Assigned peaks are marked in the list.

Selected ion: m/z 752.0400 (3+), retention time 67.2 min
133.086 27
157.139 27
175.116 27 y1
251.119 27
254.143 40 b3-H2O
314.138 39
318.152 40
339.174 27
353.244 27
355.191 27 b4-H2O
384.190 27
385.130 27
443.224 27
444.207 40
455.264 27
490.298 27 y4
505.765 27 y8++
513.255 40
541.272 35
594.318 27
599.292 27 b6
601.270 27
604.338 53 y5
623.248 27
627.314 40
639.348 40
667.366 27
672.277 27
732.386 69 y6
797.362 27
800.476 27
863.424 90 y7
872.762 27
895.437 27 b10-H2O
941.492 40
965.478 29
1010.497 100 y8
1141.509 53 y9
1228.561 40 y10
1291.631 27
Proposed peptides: {"ALSTPESGVALSMFMQNTLTR": "99%"}
Modified residues: none | Chemical formula: C96H160N26O32S2 | Precursor mass error: -6.7 ppm | Observed mass: 2253.098 Da

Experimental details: The protease used was trypsin.